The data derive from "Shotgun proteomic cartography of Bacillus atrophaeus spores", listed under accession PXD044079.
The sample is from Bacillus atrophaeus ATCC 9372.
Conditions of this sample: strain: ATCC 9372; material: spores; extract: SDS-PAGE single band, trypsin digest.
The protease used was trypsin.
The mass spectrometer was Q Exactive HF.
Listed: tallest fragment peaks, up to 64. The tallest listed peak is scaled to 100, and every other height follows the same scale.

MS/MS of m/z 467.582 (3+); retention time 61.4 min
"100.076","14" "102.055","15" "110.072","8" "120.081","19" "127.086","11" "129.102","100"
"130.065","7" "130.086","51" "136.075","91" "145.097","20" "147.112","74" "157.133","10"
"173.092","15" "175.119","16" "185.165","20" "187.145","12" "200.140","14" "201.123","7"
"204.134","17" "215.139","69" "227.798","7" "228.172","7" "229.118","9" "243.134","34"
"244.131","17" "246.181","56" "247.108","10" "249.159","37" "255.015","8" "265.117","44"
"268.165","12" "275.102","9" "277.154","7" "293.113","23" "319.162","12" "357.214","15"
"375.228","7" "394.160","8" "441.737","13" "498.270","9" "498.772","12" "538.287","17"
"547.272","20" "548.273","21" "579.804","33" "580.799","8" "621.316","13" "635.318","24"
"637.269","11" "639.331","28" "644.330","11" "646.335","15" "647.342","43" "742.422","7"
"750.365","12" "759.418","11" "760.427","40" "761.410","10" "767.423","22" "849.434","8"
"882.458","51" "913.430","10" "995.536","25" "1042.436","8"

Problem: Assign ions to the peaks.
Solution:
147.112: y1
246.181: y2
375.228: y3
538.287: y4
639.331: y5
767.423: y6
882.458: y7
441.737: y7^2
995.536: y8
498.270: y8^2
579.804: y9^2
644.330: y10^2
243.134: b2
129.102: y1-H2O
130.086: y1-NH3
228.172: y2-H2O
357.214: y3-H2O
621.316: y5-H2O
635.318: y10-H2O^2
215.139: a2
201.123: internal LD-CO
229.118: internal LD
247.108: internal TY-H2O
249.159: internal YL-CO
265.117: internal TY
275.102: internal EY-H2O
277.154: internal YL
293.113: internal EY
394.160: internal TYE
102.055: immonium E
136.075: immonium Y

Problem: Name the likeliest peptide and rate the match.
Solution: IEYLDKTYEVK
ID confidence: confident, 99%
Probable co-eluting peptide: ATLVDIDGK (2+), giving b2 173.092, y2 204.134, y3 319.162, y5 547.272, y6 646.335, y7 759.418